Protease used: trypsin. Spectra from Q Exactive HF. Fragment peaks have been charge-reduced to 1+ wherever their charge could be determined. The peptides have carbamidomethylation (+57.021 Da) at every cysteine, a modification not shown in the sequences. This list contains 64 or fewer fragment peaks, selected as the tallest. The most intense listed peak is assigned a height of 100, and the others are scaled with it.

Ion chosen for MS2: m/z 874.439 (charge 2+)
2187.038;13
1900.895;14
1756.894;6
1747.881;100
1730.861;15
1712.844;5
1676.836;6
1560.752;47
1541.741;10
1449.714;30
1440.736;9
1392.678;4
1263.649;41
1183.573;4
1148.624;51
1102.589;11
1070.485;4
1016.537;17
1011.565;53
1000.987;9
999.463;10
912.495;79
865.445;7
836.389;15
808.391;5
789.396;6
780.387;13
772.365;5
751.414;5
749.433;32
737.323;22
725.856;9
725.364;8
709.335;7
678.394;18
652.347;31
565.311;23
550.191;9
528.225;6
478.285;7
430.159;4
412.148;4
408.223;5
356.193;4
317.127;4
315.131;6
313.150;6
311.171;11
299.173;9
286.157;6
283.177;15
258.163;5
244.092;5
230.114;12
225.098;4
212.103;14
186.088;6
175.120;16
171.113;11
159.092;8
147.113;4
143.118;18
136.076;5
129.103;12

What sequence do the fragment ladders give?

The uncharged mass of the precursor at m/z 874.439 (2+) is 1746.863 Da.

From a start of water plus a proton (19.018), the y ions read from the C-terminal end:
y1 175.120: +156.102 = R
y(n) 478.285: +303.165 = a mass that would fit F + R
y(n) 565.311: +87.026 = S
y(n) 678.394: +113.083 = L/I
y(n) 749.433: +71.039 = A
y(n) 912.495: +163.062 = Y
y(n) 1011.565: +99.070 = V
y(n) 1148.624: +137.059 = H
y(n) 1263.649: +115.025 = tentatively D
y(n) 1392.678: +129.029 = E
y(n) 1449.714: +57.036 = G
y(n) 1676.836: +227.122 = a mass that would fit A + R, or L/I + N, or Q + V
The last y ion falls 71.03 short of MH+, which corresponds to A

b ions read from the N-terminal end; the starting point is a proton (1.007):
b2 171.113: +170.106 = a mass that would fit A + V, or G + L/I
b3 299.173: +128.060 = Q
b4 356.193: +57.020 = G
b(n) 737.323: +381.130 = residues not identified by this step
b(n) 836.389: +99.066 = V
b(n) 999.463: +163.074 = Y
b(n) 1070.485: +71.022 = A
b(n) 1183.573: +113.088 = L/I

b 171.113 plus y 1676.836 differs from the neutral mass plus two protons by 99.07 = V

Together the steps give AVQGE[115.025 Da]HVYALS[303.165 Da]R, with each open stretch written as its mass. Read L as L or I.

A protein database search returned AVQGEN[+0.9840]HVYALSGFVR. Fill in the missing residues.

115.025 = N[+0.9840] (calculated 115.027)
303.165 = GFV (calculated 303.158)
The peptide's calculated mass is 1746.869 Da.

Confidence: 99%
Fragment annotation:
* 136.076 = immonium Y
* 143.118 = a2
* 171.113 = b2
* 175.120 = y1
* 186.088 = internal QG
* 299.173 = b3
* 315.131 = internal QGE
* 356.193 = b4
* 430.159 = internal QGEN[+0.9840]
* 478.285 = y4
* 565.311 = y5
* 678.394 = y6
* 725.364 = y13++
* 737.323 = b7
* 749.433 = y7
* 780.387 = y14-H2O++
* 789.396 = y14++
* 808.391 = a8
* 836.389 = b8
* 865.445 = prec-H2O++
* 912.495 = y8
* 999.463 = b9
* 1011.565 = y9
* 1070.485 = b10
* 1148.624 = y10
* 1183.573 = b11
* 1263.649 = y11
* 1392.678 = y12
* 1449.714 = y13
* 1560.752 = y14-NH3
* 1676.836 = y15
* 1747.881 = prec